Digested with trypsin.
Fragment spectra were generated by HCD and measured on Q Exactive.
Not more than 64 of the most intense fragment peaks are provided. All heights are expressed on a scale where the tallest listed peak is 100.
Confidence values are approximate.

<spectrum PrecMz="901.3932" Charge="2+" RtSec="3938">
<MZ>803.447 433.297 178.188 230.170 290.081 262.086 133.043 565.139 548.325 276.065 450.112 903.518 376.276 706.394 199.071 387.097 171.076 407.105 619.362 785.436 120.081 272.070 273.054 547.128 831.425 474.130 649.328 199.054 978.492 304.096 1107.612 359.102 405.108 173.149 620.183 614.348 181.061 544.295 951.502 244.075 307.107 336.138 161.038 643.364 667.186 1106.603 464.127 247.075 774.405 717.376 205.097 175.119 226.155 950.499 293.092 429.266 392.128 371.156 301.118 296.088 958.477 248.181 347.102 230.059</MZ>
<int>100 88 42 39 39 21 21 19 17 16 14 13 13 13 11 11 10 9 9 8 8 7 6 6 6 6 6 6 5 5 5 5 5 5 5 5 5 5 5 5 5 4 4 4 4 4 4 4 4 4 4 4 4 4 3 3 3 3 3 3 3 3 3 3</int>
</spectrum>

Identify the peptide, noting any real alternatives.
C(+57.02)EC(+57.02)DMGFVPSADGK(+229.16) (prob. 0.99)

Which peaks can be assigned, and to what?
120.081 = imm(F) | 133.043 = a1 | 205.097 = internal GF | 230.170 = tag ion | 247.075 = internal DM | 262.086 = a2 | 272.070 = b2-H2O | 276.065 = internal C(+57.02)D | 290.081 = b2 | 304.096 = internal DMG | 336.138 = internal MGF | 371.156 = internal PSAD | 376.276 = y1 | 387.097 = internal EC(+57.02)D-H2O | 405.108 = internal EC(+57.02)D | 407.105 = internal C(+57.02)DM | 433.297 = y2 | 450.112 = b3 | 464.127 = internal C(+57.02)DMG | 547.128 = b4-H2O | 548.325 = y3 | 565.139 = b4 | 619.362 = y4 | 706.394 = y5 | 785.436 = y6-H2O | 803.447 = y6 | 1106.603 = y9 | 1107.612 = y9 iso1

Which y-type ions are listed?
y1, y2, y3, y4, y5, y6 and y9.